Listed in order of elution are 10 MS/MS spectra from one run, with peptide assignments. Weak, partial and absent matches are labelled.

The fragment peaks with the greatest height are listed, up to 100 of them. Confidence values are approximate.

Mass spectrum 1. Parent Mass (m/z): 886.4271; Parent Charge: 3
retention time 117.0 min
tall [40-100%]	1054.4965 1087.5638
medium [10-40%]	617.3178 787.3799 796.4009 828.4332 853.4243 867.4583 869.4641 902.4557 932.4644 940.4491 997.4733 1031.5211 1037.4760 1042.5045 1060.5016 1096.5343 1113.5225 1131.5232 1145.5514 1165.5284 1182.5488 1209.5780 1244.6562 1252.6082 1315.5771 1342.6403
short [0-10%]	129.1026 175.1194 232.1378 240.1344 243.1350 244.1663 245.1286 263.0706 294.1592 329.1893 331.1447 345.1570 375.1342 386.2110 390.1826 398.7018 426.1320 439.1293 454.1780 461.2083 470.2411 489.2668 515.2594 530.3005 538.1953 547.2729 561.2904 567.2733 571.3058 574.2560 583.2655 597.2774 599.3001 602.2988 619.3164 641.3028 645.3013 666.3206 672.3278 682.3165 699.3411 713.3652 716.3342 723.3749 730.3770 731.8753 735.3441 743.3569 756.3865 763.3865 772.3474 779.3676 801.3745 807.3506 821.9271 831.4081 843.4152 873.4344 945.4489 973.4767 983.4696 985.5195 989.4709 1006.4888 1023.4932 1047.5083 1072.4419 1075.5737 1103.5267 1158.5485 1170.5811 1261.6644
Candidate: TTAYHAAAWSAPFVQGGSGPPSEGPGR isolated at M+1 - 0.99
What each peak is: 175.1194 -> y1 | 232.1378 -> y2 | 329.1893 -> y3 | 345.1570 -> int AWS | 386.2110 -> y4 | 390.1826 -> y8-17^2+ | 398.7018 -> y8^2+ | 515.2594 -> y5 | 574.2560 -> b5 | 583.2655 -> y13-17^2+ | 602.2988 -> y6 | 641.3028 -> y14^2+ | 645.3013 -> b6 | 682.3165 -> y7-17 | 699.3411 -> y7 | 716.3342 -> b7 | 763.3865 -> y16^2+ | 779.3676 -> y8-17 | 787.3799 -> b8 | 796.4009 -> y8 | 853.4243 -> y9 | 940.4491 -> y10 | 997.4733 -> y11 | 1006.4888 -> y21^2+ | 1037.4760 -> y12-17 | 1054.4965 -> y12 | 1060.5016 -> b10 | 1103.5267 -> a11 | 1113.5225 -> b11-18 | 1131.5232 -> b11 | 1165.5284 -> y13-17 | 1182.5488 -> y13

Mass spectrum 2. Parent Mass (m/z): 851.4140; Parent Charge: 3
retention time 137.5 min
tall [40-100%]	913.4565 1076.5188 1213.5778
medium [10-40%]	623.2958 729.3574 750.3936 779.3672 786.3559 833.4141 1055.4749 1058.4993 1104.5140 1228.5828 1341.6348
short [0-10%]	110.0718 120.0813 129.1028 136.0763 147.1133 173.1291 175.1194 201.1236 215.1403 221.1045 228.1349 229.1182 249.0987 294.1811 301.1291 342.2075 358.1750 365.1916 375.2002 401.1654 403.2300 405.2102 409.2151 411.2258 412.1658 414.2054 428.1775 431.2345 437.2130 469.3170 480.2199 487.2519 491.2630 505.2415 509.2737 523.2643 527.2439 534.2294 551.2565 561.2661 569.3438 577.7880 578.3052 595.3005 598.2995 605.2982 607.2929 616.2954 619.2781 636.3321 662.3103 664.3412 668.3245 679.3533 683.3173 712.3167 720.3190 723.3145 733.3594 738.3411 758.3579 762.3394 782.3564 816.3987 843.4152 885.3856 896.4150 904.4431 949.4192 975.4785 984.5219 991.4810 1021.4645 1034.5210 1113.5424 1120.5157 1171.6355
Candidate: LPTDNVVN(+0.98)QFGHDEAALPAADAER isolated at M+1 - 0.40; or LPTDN(+0.98)VVNQFGHDEAALPAADAER isolated at M+1 - 0.30; or LPTDNVVNQFGHDEAALPAADAER isolated at M+2 - 0.10; or LPTDNVVNQ(+0.98)FGHDEAALPAADAER isolated at M+1 - 0.10
What each peak is for the leading candidate: 110.0718 -> imm(H) | 120.0813 -> imm(F) | 175.1194 -> y1 | 294.1811 -> b3-18 | 358.1750 -> y3-17 | 375.2002 -> y3 | 409.2151 -> b4-18 | 428.1775 -> int PTDN | 527.2439 -> int PTDNV | 561.2661 -> y5 | 623.2958 -> b6-17 | 662.3103 -> b12^2+ | 683.3173 -> y13^2+ | 712.3167 -> y7-17 | 729.3574 -> y7 | 913.4565 -> y9 | 984.5219 -> y10 | 1113.5424 -> y11 | 1120.5157 -> y21^2+ | 1228.5828 -> y12

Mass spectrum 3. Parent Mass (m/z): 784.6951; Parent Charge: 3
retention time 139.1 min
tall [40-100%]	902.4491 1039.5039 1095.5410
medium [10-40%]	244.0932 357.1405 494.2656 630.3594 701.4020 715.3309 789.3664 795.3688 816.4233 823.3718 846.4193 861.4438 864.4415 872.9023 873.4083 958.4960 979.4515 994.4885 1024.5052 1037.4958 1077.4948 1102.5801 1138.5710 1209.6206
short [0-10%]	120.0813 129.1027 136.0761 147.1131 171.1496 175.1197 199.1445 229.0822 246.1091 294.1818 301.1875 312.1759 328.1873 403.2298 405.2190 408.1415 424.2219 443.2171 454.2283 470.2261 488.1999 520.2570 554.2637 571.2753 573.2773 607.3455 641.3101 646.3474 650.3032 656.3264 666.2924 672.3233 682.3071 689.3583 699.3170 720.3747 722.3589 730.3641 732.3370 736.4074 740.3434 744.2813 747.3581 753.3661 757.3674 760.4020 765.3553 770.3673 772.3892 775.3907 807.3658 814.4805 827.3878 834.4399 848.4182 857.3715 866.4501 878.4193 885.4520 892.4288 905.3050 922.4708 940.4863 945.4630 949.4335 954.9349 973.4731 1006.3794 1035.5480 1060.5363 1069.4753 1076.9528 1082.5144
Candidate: VVEDYVTDC(+57.02)MVHLGYQEHR isolated at M+2 - 0.99
What each peak is: 136.0761 -> imm(Y) | 171.1496 -> a2 | 175.1197 -> y1 | 199.1445 -> b2 | 312.1759 -> y2 | 328.1873 -> b3 | 408.1415 -> int EDY | 443.2171 -> b4 | 520.2570 -> y8^2+ | 715.3309 -> y11^2+ | 732.3370 -> y5 | 789.3664 -> y6 | 823.3718 -> y13^2+ | 872.9023 -> y14^2+ | 873.4083 -> y14^2+ isotope | 902.4491 -> y7 | 1039.5039 -> y8 | 1138.5710 -> y9

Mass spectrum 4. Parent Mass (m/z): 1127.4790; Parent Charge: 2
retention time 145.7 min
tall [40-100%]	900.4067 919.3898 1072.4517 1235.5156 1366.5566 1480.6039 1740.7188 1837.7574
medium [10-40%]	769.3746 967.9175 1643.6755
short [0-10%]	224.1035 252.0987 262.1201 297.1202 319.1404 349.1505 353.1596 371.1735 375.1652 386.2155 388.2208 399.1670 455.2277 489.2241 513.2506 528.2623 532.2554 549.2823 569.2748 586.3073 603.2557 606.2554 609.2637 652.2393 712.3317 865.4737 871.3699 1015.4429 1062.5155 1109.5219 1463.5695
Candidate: FNGPPPYNMYGDMGYYGGPR isolated at M+1 - 0.90; or FN(+0.98)GPPPYNMYGDMGYYGGPR - 0.10
What each peak is for the leading candidate: 262.1201 -> b2 | 319.1404 -> b3 | 375.1652 -> int PYN | 386.2155 -> y4 | 399.1670 -> b4-17 | 455.2277 -> int PPPY | 513.2506 -> b5 | 532.2554 -> y5-17 | 549.2823 -> y5 | 569.2748 -> int PPPYN | 609.2637 -> y11-18^2+ | 712.3317 -> y6 | 769.3746 -> y7 | 900.4067 -> y8 | 919.3898 -> y16^2+ | 967.9175 -> y17^2+ | 1015.4429 -> y9 | 1072.4517 -> y10 | 1235.5156 -> y11 | 1366.5566 -> y12 | 1463.5695 -> y13-17 | 1480.6039 -> y13 | 1643.6755 -> y14 | 1740.7188 -> y15 | 1837.7574 -> y16

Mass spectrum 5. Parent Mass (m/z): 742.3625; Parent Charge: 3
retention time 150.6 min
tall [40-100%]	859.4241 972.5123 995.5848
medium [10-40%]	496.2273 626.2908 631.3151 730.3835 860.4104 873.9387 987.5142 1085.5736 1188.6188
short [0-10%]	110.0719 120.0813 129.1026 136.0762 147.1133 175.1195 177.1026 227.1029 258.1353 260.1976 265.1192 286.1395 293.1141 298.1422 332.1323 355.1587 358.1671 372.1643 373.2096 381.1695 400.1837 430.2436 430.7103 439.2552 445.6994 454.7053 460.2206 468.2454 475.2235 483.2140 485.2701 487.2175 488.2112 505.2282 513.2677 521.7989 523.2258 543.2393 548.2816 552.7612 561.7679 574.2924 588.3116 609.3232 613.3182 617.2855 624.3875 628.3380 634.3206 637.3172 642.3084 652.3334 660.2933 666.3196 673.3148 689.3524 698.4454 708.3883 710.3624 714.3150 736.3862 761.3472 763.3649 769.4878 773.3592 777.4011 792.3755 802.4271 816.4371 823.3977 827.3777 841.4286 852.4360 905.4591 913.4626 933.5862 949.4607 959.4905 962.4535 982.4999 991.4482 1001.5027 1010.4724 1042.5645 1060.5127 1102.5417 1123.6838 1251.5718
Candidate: HDAAQHTFTLEIPEGGFPEK isolated at M+1 - 0.99
What each peak is: 110.0719 -> imm(H) | 120.0813 -> imm(F) | 129.1026 -> y1-18 | 147.1133 -> y1 | 372.1643 -> b7-18^2+ | 373.2096 -> y3 | 381.1695 -> b7^2+ | 430.7103 -> y8^2+ | 445.6994 -> b8-18^2+ | 454.7053 -> b8^2+ | 488.2112 -> int PEGGF | 496.2273 -> b9-18^2+ | 505.2282 -> b9^2+ | 523.2258 -> b5 | 552.7612 -> b10-18^2+ | 561.7679 -> b10^2+ | 617.2855 -> y6-17 | 626.2908 -> b11^2+ | 634.3206 -> y6 | 660.2933 -> b6 | 763.3649 -> y7 | 860.4104 -> y8 | 991.4482 -> b9-18 | 1102.5417 -> y10 | 1251.5718 -> b11

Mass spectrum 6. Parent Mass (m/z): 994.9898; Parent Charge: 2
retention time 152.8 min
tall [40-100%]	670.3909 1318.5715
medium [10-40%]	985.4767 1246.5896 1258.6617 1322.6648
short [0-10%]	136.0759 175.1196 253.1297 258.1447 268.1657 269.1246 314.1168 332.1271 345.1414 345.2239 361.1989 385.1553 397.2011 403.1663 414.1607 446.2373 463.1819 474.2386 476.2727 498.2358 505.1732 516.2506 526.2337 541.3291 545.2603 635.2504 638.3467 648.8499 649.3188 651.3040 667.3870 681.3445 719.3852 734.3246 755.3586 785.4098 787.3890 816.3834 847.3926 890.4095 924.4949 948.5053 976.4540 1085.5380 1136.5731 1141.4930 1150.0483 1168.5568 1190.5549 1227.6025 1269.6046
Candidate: EMAALWTEDRDPVEGLR isolated at M+1 - 0.90
What each peak is: 175.1196 -> y1 | 314.1168 -> b3-18 | 332.1271 -> b3 | 345.2239 -> y3 | 385.1553 -> b4-18 | 403.1663 -> b4 | 498.2358 -> b5-18 | 516.2506 -> b5 | 670.3909 -> y6 | 785.4098 -> y7 | 924.4949 -> y8-17 | 985.4767 -> precursor-18^2+ | 1168.5568 -> y10-17 | 1269.6046 -> y11-17 | 1318.5715 -> b11

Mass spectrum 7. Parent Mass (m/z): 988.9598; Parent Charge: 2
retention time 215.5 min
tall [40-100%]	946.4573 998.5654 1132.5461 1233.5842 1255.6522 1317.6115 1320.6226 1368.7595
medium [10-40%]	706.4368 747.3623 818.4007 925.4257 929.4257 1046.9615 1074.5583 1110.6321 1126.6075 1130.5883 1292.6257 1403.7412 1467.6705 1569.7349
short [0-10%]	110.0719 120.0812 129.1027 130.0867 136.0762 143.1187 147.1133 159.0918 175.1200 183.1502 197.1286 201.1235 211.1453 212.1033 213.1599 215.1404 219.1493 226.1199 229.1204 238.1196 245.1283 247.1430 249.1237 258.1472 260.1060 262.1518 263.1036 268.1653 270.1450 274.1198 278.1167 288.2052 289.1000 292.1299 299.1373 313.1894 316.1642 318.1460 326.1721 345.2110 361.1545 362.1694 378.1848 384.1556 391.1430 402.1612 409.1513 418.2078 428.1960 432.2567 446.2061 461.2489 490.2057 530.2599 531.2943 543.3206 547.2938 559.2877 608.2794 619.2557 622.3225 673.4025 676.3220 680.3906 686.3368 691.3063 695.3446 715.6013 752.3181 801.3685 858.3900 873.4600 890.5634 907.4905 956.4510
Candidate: VC(+57.02)FTFSTWQAAEDAVSR isolated at M+2 - 0.99
What each peak is: 120.0812 -> imm(F) | 159.0918 -> imm(W) | 175.1200 -> y1 | 245.1283 -> y2-17 | 258.1472 -> int AVS | 260.1060 -> b2 | 262.1518 -> y2 | 391.1430 -> int C(+57.02)FT-18 | 409.1513 -> int C(+57.02)FT | 432.2567 -> y4 | 490.2057 -> b4-18 | 530.2599 -> y5-17 | 547.2938 -> y5 | 608.2794 -> y11-18^2+ | 676.3220 -> y6 | 747.3623 -> y7 | 801.3685 -> y8-17 | 818.4007 -> y8 | 858.3900 -> y15^2+ | 929.4257 -> y9-17 | 946.4573 -> y9 | 1132.5461 -> y10 | 1233.5842 -> y11 | 1320.6226 -> y12 | 1467.6705 -> y13

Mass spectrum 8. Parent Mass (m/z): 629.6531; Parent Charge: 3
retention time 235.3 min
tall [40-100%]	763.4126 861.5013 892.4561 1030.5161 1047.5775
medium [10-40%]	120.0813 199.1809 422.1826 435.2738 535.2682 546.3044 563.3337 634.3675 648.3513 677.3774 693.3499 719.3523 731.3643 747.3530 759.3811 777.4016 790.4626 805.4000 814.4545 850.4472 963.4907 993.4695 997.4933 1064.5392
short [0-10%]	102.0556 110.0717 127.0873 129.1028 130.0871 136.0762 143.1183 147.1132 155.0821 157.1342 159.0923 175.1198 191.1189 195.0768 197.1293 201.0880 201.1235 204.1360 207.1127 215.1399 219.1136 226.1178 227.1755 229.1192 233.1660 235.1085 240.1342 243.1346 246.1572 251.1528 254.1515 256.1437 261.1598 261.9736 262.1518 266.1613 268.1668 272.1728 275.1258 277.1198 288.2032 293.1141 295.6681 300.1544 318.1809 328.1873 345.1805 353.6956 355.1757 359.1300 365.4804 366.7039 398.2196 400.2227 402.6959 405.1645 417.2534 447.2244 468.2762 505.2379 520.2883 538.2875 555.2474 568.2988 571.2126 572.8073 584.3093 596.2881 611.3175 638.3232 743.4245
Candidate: FAVVEFETAEEAQFLR isolated at M+1 - 0.99
What each peak is: 102.0556 -> imm(E) | 120.0813 -> imm(F) | 175.1198 -> y1 | 191.1189 -> a2 | 219.1136 -> b2 | 288.2032 -> y2 | 318.1809 -> b3 | 328.1873 -> int VVE | 417.2534 -> b4 | 435.2738 -> y3 | 546.3044 -> y4-17 | 563.3337 -> y4 | 634.3675 -> y5 | 763.4126 -> y6 | 892.4561 -> y7 | 963.4907 -> y8 | 1064.5392 -> y9

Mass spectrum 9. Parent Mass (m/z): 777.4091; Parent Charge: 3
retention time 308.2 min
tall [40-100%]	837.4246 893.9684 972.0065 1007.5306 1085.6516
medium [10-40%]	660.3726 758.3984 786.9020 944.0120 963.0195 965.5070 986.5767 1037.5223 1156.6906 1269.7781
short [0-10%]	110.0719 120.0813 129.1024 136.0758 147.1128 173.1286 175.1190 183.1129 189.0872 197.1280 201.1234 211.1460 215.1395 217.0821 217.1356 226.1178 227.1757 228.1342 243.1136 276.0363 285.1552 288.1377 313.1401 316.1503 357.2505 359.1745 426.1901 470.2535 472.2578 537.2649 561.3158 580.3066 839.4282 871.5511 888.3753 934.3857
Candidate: SEVAGVLTALNDVLGDDESLRR isolated at M+1 - 0.90
What each peak is: 173.1286 -> int SL-28 | 175.1190 -> y1 | 183.1129 -> int SL-18 | 189.0872 -> a2 | 197.1280 -> int LT-18 | 201.1234 -> int SL | 215.1395 -> int LT | 217.0821 -> b2 | 228.1342 -> int LN | 316.1503 -> b3 | 580.3066 -> y10^2+ | 660.3726 -> y5 | 786.9020 -> y14^2+ | 837.4246 -> y15^2+ | 893.9684 -> y16^2+ | 972.0065 -> y18^2+ | 1007.5306 -> y19^2+

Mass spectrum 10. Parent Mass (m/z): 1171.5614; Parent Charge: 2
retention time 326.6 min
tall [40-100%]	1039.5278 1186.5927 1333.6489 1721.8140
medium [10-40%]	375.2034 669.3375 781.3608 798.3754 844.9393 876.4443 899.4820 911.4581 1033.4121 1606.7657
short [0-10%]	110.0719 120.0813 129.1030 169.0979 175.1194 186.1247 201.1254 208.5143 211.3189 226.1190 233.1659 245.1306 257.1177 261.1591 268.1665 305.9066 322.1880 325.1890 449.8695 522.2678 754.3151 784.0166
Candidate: LFNVM(+15.99)N(+0.98)GSQFFGALEFAEFR isolated at M+1 - 0.40; or LFNVM(+15.99)NGSQ(+0.98)FFGALEFAEFR isolated at M+1 - 0.30; or LFNVM(+15.99)NGSQFFGALEFAEFR isolated at M+2 - 0.20
What each peak is for the leading candidate: 120.0813 -> imm(F) | 175.1194 -> y1 | 233.1659 -> a2 | 261.1591 -> b2 | 322.1880 -> y2 | 375.2034 -> b3 | 522.2678 -> y4 | 669.3375 -> y5 | 798.3754 -> y6 | 911.4581 -> y7 | 1039.5278 -> y9 | 1186.5927 -> y10 | 1333.6489 -> y11

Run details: Species in the dataset: Homo sapiens and Toxoplasma gondii RH. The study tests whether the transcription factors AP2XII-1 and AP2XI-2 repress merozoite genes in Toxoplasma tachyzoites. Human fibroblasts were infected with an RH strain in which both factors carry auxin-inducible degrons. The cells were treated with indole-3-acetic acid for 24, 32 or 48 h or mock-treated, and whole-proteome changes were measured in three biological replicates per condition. The enzyme used for digestion was trypsin. MS/MS acquired on Q Exactive HF.